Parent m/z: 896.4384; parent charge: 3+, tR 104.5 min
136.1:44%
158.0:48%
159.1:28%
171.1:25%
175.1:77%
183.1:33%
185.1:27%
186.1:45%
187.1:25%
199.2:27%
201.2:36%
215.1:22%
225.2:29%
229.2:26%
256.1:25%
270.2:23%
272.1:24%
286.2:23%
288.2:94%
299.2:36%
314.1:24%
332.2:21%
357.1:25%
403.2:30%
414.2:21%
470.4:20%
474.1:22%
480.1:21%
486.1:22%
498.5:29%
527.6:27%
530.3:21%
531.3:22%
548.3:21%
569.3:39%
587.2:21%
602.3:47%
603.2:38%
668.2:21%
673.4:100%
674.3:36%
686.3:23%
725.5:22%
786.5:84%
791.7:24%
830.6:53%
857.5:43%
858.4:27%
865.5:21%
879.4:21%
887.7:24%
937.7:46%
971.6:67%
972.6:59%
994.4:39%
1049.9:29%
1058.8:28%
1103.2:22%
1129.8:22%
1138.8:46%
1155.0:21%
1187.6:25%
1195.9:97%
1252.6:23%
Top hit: EIDGTAVVADVTDDESVNALAAQLDR (probable, 90%)
Modifications: none; Error: +0.0 ppm; Source protein: Short-chain dehydrogenase/reductase SDR (MSMEI_0908, I7FEW0); Location: 51-76; Taxon: Mycolicibacterium smegmatis; Order not shown by the fragments: E1-A6, V8-V17, L24-D25
Matched peaks:
136.1:44% <?>
158.0:48% <?>
159.1:28% <?>
171.1:25% <?>
175.1:77% <y1>
183.1:33% <?>
185.1:27% <?>
186.1:45% <?>
187.1:25% <?>
199.2:27% <?>
201.2:36% <?>
215.1:22% <a2>
225.2:29% <b2-H2O>
229.2:26% <?>
256.1:25% <?>
270.2:23% <?>
272.1:24% <y2-H2O>
286.2:23% <?>
288.2:94% <?>
299.2:36% <?>
314.1:24% <?>
332.2:21% <?>
357.1:25% <?>
403.2:30% <y3>
414.2:21% <?>
470.4:20% <?>
474.1:22% <?>
480.1:21% <?>
486.1:22% <?>
498.5:29% <?>
527.6:27% <?>
530.3:21% <?>
531.3:22% <y4>
548.3:21% <?>
569.3:39% <?>
587.2:21% <b6>
602.3:47% <y5>
603.2:38% <?>
668.2:21% <b7-H2O>
673.4:100% <y6>
674.3:36% <y6+i>
686.3:23% <b7>
725.5:22% <?>
786.5:84% <y7>
791.7:24% <?>
830.6:53% <?>
857.5:43% <y8>
858.4:27% <y8+i>
865.5:21% <?>
879.4:21% <?>
887.7:24% <?>
937.7:46% <?>
971.6:67% <y9>
972.6:59% <?>
994.4:39% <?>
1049.9:29% <?>
1058.8:28% <?>
1103.2:22% <?>
1129.8:22% <?>
1138.8:46% <?>
1155.0:21% <?>
1187.6:25% <?>
1195.9:97% <?>
1252.6:23% <?>

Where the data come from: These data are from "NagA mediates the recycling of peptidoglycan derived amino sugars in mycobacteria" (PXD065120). Organism of origin: Mycolicibacterium smegmatis. Conditions of this sample: material: whole cells; medium: Middlebrook 7H9; time: mid-exponential phase (OD600 0.8); genotype: nagA deletion mutant. Digestion of the proteins employed trypsin. MS/MS acquired on Orbitrap Fusion. Fragment tolerance: 0.5 m/z.